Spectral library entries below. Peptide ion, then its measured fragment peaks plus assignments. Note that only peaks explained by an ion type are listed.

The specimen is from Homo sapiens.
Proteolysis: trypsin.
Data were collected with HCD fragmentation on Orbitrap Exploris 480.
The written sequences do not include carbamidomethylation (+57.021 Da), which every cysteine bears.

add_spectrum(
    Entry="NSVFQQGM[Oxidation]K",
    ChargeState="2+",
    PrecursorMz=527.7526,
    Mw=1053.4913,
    ions={120.081: (11, "F immonium"), 129.102: (9, "y_1-18"), 147.113: (8, "y_1"), 159.113: (11, "int SV-28"), 174.087: (38, "a_2"), 184.072: (9, "b_2-18"), 187.108: (5, "int SV"), 202.082: (38, "b_2"), 283.140: (34, "b_3-18"), 284.124: (7, "b_3-17"), 294.148: (7, "y_2"), 301.151: (37, "b_3"), 351.170: (13, "y_3"), 461.218: (7, "y_4-18"), 462.202: (8, "y_4-17"), 479.228: (17, "y_4"), 519.245: (4, "p-17^2+"), 543.289: (5, "y_5-64"), 590.260: (14, "y_5-17"), 607.287: (19, "y_5"), 690.357: (47, "y_6-64"), 754.355: (100, "y_6"), 789.423: (21, "y_7-64"), 853.423: (33, "y_7"), 876.461: (5, "y_8-64"), 940.456: (6, "y_8")}
)
ID confidence: confident

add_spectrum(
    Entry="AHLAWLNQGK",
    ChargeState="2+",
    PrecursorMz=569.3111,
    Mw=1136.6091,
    ions={129.102: (11, "y_1-18"), 181.108: (22, "a_2"), 204.134: (14, "y_2"), 209.103: (100, "b_2"), 322.187: (39, "b_3"), 393.224: (12, "b_4"), 446.236: (12, "y_4"), 533.793: (18, "y_9^2+"), 745.401: (26, "y_6"), 816.435: (35, "y_7"), 929.519: (42, "y_8")}
)
ID confidence: confident

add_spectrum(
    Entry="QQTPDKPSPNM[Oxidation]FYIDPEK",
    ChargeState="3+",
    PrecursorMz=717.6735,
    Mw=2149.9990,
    ions={120.081: (8, "F immonium"), 129.102: (16, "y_1-18"), 130.086: (5, "y_1-17"), 136.075: (6, "Y immonium"), 147.113: (18, "y_1"), 199.108: (5, "int TP"), 212.103: (11, "int PN"), 213.087: (6, "int PD"), 227.103: (11, "int PE"), 239.114: (9, "b_2-18"), 240.098: (35, "b_2-17"), 257.124: (14, "b_2"), 276.155: (6, "y_2"), 340.161: (16, "b_3-18"), 341.145: (17, "b_3-17"), 341.182: (14, "int PDK"), 358.172: (9, "b_3"), 373.208: (100, "y_3"), 442.229: (5, "int TPDK"), 488.235: (13, "y_4"), 525.266: (7, "int PDKPS"), 552.240: (6, "b_5-18"), 598.618: (9, "y_15^3+"), 601.319: (14, "y_5"), 612.271: (13, "b_11-17^2+"), 635.295: (13, "y_10^2+"), 680.339: (15, "b_6-18"), 711.670: (74, "p-18^3+"), 727.337: (5, "y_12^2+"), 727.838: (6, "y_12^2+ isotope"), 764.382: (25, "y_6"), 848.900: (15, "y_14^2+"), 880.900: (26, "b_15-18^2+"), 888.911: (5, "y_15-17^2+"), 897.424: (52, "y_15^2+"), 911.450: (22, "y_7"), 915.948: (11, "y_16-64^2+"), 947.947: (23, "y_16^2+"), 1058.489: (6, "y_8"), 1076.500: (10, "b_10-17")}
)
ID confidence: confident

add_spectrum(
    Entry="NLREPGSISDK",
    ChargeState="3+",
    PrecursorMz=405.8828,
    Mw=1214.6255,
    ions={129.102: (46, "y_1-18"), 130.086: (25, "y_1-17"), 147.113: (80, "y_1"), 200.139: (36, "a_2"), 349.172: (100, "y_3"), 399.877: (13, "p-18^3+"), 462.255: (20, "y_4"), 494.757: (71, "y_9^2+"), 549.288: (29, "y_5"), 551.298: (21, "y_10^2+"), 551.801: (23, "y_10^2+ isotope"), 606.309: (46, "y_6")}
)
ID confidence: confident